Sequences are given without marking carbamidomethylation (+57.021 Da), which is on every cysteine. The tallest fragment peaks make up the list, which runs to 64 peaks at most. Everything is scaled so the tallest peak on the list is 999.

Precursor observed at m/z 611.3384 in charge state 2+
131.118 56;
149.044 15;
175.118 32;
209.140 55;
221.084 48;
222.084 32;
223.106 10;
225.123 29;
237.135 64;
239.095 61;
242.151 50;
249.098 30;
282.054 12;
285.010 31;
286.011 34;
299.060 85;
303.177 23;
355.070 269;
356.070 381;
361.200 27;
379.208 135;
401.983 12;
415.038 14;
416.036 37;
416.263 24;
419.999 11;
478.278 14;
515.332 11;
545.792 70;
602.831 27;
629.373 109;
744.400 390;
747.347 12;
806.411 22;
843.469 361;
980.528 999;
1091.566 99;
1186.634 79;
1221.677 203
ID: LQHVDNVLQR 0.99
Modifications: none; Mass error: -0.3 ppm; Matched intensity: 69%; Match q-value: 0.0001; Measured neutral mass: 1220.662 Da; Residues the ladder does not order: L1-Q2
Marked peaks: 175.118 is y1, 209.140 is internal HV-CO, 225.123 is b2-NH3, 237.135 is internal HV, 242.151 is b2, 303.177 is y2, 361.200 is b3-H2O, 379.208 is b3, 416.263 is y3, 478.278 is b4, 515.332 is y4, 545.792 is y9-H2O++, 602.831 is precursor-NH3++, 629.373 is y5, 744.400 is y6, 806.411 is b7, 843.469 is y7, 980.528 is y8, 1091.566 is y9-NH3, 1221.677 is precursor

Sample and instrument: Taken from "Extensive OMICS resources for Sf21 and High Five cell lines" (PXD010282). Species in the dataset: Spodoptera frugiperda and Trichoplusia ni. Sample conditions: strain: High Five; material: cells; extract: tryptic peptides, high pH reversed-phase prefractionated; method: MaxQuant Andromeda peak list, HCD FTMS. Proteolysis was carried out with trypsin. The software merged each recognised isotope cluster into one peak at charge 1.